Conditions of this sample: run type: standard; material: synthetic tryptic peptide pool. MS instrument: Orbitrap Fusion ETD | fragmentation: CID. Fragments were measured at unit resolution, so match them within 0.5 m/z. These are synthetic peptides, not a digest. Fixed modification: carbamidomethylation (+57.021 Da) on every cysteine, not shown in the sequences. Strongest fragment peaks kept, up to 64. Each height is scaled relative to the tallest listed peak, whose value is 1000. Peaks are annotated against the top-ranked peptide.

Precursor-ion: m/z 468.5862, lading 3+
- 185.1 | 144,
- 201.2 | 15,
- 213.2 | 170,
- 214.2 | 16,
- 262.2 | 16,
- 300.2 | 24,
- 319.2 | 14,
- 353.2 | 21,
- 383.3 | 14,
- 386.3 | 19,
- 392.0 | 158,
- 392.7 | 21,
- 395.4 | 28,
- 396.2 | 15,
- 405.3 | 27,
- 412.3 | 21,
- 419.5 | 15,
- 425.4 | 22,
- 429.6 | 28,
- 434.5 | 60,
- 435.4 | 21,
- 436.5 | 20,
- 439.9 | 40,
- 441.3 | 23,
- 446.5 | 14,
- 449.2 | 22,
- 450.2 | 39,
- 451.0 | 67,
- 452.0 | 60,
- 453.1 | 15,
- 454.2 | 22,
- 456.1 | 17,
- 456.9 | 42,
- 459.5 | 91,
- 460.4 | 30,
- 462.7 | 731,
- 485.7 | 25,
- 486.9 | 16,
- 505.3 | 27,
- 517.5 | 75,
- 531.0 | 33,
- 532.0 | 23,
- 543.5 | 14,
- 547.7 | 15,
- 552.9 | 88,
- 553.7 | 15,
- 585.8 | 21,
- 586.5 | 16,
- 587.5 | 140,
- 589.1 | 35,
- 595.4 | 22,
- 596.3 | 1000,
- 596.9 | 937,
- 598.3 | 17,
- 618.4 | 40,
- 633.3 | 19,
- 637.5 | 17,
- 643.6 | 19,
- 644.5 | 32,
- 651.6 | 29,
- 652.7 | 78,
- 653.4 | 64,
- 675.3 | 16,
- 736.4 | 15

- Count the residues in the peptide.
  14 residues in total.

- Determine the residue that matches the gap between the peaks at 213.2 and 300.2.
  The gap comes to 87.0. The residue that fits is serine (S), residue mass 87.0.

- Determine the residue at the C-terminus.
  That is arginine (R).

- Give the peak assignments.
  185.1 a2, 213.2 b2, 300.2 b3, 353.2 b4-H2O, 392.0 y12-H2O³⁺, 395.4 y8²⁺, 462.7 precursor-H2O³⁺, 505.3 y5, 517.5 y10²⁺, 552.9 y11²⁺, 587.5 y12-H2O²⁺ or a6, 596.3 y12²⁺

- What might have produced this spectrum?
    VLSAMIRGAADGSR	99%

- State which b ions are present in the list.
  b2 and b3.

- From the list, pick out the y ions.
  y5, y8, y10, y11 and y12.